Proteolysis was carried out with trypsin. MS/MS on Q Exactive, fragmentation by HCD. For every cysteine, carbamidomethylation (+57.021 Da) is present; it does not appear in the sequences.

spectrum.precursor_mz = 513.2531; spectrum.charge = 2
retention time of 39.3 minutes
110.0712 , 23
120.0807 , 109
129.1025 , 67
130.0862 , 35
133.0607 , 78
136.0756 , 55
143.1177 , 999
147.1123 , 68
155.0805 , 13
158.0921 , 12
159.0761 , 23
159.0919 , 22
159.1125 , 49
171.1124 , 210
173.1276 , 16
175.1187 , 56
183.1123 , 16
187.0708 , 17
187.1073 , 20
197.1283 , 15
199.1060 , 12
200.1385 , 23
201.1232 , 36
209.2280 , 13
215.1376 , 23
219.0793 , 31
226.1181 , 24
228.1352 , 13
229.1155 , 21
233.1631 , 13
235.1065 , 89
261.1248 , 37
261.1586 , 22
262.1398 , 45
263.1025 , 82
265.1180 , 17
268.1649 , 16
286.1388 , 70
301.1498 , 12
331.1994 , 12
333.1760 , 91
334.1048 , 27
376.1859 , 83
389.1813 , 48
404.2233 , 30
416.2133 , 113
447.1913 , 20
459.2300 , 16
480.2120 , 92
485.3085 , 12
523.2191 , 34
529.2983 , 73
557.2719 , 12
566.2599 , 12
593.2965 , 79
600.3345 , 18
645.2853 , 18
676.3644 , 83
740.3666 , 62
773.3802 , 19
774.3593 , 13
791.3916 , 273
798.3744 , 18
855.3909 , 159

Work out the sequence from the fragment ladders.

For the precursor at m/z 513.2531 in charge state 2+, the neutral mass is 1024.492 Da.

The y ladder begins at 19.018 (water plus a proton) and is read from the C-terminus:
y1 147.1123: +128.0945 = K
y2 262.1398: +115.0275 = D
y3 333.1760: +71.0362 = A
y4 480.2120: +147.0360 = M(+15.99)
y5 593.2965: +113.0845 = L/I
y6 740.3666: +147.0701 = F
y7 855.3909: +115.0243 = D
MH+ - last y ion: 170.11 = a gap (could be A + V, or G + L/I, in either order)

The b series goes from the N-terminus, and its starting value is a proton (1.007):
b2 171.1124: +170.1051 = a gap (could be A + V, or G + L/I, in either order)
b3 286.1388: +115.0264 = D

Partial sequence: (170.1051 Da)DFLM(ox)ADK. Each L may be isoleucine.

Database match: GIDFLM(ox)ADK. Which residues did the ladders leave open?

GI weighs 170.106, for the gap of 170.1051.
The peptide's calculated mass is 1024.490 Da.

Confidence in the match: 99%
Fragment annotation: imm(F) = 120.0807, y1-H2O = 129.1025, y1-NH3 = 130.0862, a2 = 143.1177, y1 = 147.1123, int. AD-CO = 159.0761, b2 = 171.1124, int. AD = 187.0708, int. M(ox)A = 219.0793, int. FL-CO = 233.1631, int. DF-CO = 235.1065, int. LM(ox) = 261.1248, int. FL = 261.1586, y2 = 262.1398, int. DF = 263.1025, b3 = 286.1388, y3 = 333.1760, int. M(ox)AD = 334.1048, int. IDF = 376.1859, y4-CH4SO = 416.2133, int. LM(ox)AD = 447.1913, y4 = 480.2120, int. DFLM(ox) = 523.2191, y5-CH4SO = 529.2983, y5 = 593.2965, y6-CH4SO = 676.3644, y6 = 740.3666, y7-CH4SO = 791.3916, y7 = 855.3909